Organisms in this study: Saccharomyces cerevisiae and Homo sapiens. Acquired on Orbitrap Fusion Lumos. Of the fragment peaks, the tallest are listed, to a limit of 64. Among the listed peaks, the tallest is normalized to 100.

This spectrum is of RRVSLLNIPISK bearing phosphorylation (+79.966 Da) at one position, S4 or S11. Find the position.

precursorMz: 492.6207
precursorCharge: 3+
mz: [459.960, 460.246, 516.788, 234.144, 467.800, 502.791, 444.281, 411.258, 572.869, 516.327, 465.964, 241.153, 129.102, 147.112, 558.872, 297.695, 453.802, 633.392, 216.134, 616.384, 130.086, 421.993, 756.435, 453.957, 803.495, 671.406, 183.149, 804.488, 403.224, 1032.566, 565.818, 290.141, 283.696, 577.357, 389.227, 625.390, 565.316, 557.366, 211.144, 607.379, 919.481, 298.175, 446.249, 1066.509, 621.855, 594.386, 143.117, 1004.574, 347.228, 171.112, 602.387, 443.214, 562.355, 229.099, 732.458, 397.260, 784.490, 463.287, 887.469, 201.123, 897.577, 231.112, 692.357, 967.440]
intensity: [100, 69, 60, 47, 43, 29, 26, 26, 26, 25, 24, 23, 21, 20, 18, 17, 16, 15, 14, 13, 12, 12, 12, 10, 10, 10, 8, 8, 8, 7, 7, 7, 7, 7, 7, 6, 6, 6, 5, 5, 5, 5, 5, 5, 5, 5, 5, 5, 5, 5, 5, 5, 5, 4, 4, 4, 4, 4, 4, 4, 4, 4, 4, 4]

S4, not S11, is consistent with y2 at 234.144, b7 2+ at 460.246 and b8 2+ at 516.788. The answer is S4, corresponding to RRVS[Phospho]LLNIPISK.

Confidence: firm, 99%
Labelled peaks: p-H3PO4 3+ at 459.960 | b7 2+ at 460.246 | b8 2+ at 516.788 | y2 at 234.144 | b8-H3PO4 2+ at 467.800 | y4 at 444.281 | b7-H3PO4 2+ at 411.258 | b10-H3PO4 2+ at 572.869 | b9-H3PO4 2+ at 516.327 | b4-H3PO4 2+ at 241.153 | y1-H2O at 129.102 | y1 at 147.112 | b5-H3PO4 2+ at 297.695 | y2-H2O at 216.134 | b11-H3PO4 2+ at 616.384 | y1-NH3 at 130.086 | y6 at 671.406 | IP-CO internal at 183.149 | b6 2+ at 403.224 | b8 at 1032.566 | b9 2+ iso1 at 565.818 | b4 2+ at 290.141 | b9 2+ at 565.316 | y5 at 557.366 | IP internal at 211.144 | b7 at 919.481 | PIS internal at 298.175 | b10 2+ at 621.855 | b5-H3PO4 at 594.386 | a8 at 1004.574 | y3 at 347.228 | y7 at 784.490 | IS internal at 201.123 | y8 at 897.577 | b5 at 692.357